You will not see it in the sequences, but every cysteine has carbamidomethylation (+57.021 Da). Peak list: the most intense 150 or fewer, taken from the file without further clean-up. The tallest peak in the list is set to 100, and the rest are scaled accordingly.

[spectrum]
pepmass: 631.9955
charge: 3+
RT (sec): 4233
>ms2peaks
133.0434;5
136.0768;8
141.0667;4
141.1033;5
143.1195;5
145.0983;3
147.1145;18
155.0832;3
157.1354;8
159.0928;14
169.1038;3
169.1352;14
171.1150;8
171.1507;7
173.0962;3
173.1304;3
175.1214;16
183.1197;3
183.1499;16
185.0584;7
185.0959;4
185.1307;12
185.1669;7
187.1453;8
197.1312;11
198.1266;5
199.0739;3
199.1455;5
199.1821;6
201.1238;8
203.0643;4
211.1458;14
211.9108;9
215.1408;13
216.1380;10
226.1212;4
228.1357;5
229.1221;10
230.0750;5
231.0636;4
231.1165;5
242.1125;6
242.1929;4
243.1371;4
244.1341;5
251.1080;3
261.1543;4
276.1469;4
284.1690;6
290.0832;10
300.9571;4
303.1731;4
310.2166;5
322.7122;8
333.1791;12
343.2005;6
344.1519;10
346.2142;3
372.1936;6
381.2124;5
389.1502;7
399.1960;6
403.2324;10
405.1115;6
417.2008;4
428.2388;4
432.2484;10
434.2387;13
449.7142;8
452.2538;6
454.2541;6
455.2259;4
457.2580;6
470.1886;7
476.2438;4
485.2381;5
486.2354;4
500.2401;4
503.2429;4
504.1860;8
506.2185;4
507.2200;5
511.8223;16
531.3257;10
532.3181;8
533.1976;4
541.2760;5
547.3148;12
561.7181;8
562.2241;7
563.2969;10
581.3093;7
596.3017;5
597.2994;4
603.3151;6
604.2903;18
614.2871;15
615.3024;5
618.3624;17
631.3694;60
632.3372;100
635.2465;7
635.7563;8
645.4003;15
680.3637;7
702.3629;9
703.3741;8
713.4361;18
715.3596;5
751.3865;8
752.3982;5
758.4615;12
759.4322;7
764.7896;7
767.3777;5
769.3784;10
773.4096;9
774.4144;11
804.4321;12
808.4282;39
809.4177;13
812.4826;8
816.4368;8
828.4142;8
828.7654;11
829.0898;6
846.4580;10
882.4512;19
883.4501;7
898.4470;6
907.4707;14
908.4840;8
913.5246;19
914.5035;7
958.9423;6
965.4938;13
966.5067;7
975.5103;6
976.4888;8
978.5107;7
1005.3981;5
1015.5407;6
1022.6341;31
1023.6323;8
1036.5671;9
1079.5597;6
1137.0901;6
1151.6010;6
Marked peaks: 147.1145 is y1 +K, 381.2124 is y3 +SF, 452.2538 is y4 +A, 680.3637 is y6 +VE, 751.3865 is y7 +A, 808.4282 is y8 +G, 907.4707 is y9 +V, 454.2541 is y9²⁺, 978.5107 is y10 +A, 1079.5597 is y11 +T, 215.1408 is b2 +IT, 417.2008 is b4 +SD, 615.3024 is b6 +PT, 434.2387 is y4-H2O, 197.1312 is b2-H2O, 399.1960 is b4-H2O, 187.1453 is a2
Assignment: ITSDPTEATAVGAVEASFK
Confidence: secure, 99%
Mods: none | Formula: C82H132N20O31 | Theoretical neutral mass: 1892.9367 Da | Precursor error: +14.7 ppm | Bonds covered: 12 of 18 | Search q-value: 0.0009 | Protein match: Pyruvate kinase PKM (PKM, P14618) | Residues: 404-422 | Measured neutral mass: 1892.965 Da | Order not shown by the fragments: I1-T2, S3-D4, P5-T6, E7-A8, V14-E15, S17-F18

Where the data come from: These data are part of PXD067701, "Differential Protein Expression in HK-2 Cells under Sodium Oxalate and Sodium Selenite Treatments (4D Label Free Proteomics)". Taxonomy: Homo sapiens. Sample details: strain: HK-2; material: cells; treatment: sodium oxalate. The proteins had been digested by trypsin. Instrument: Q Exactive; fragmentation: HCD.